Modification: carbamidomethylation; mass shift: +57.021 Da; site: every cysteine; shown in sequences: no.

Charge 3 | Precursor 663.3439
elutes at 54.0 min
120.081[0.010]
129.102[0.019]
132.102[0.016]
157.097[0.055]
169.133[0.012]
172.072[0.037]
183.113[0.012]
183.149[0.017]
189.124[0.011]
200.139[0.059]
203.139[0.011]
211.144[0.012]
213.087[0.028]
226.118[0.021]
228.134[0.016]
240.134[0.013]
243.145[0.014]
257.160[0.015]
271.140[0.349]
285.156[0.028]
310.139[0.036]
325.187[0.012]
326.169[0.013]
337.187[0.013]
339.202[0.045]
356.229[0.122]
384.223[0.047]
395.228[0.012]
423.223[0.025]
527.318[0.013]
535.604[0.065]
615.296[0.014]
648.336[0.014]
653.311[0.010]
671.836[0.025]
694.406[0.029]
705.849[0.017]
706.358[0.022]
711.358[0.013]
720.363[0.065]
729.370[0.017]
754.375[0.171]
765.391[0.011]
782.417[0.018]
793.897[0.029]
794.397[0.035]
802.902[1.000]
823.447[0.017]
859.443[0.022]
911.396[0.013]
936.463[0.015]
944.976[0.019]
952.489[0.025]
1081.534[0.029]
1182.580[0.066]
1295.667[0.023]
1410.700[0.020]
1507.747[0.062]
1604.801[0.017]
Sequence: VGNLPPDITEEEMRKLF
Conf.: 99%
Formula: C88H142N22O28S | Mass error: +0.7 ppm | Bonds covered: 12 of 16 | Source protein: Non-POU domain-containing octamer-binding protein (NONO, Q15233) | Location: 78-94 | Observed mass: 1987.010 Da | Stretches of unproven order: M13-F17
Peak labels: 120.081 immonium F; 129.102 a2; 157.097 b2; 172.072 int. GN; 183.149 int. LP-CO; 200.139 int. NL-CO; 211.144 int. LP; 213.087 int. PD; 228.134 int. NL; 243.145 a3; 271.140 b3; 285.156 int. GNL; 310.139 int. PPD; 325.187 int. NLP; 326.169 int. PDI; 356.229 a4; 384.223 b4; 423.223 int. LPPD; 648.336 y10++; 653.311 int. PPDITE; 694.406 y5; 705.849 y11++; 754.375 y12++; 793.897 y13-H2O++; 794.397 y13-NH3++; 802.902 y13++; 823.447 y6; 859.443 y14++; 936.463 y16-NH3++; 944.976 y16++; 952.489 y7; 1081.534 y8; 1182.580 y9; 1295.667 y10; 1410.700 y11; 1507.747 y12; 1604.801 y13

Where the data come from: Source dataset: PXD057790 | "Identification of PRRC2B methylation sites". Source species: Homo sapiens. Sample conditions: strain: HEK 293T; extract: chymotrypsin digest. The proteins underwent chymotrypsin digestion. Fragmentation was carried out by HCD, with Q Exactive as the instrument.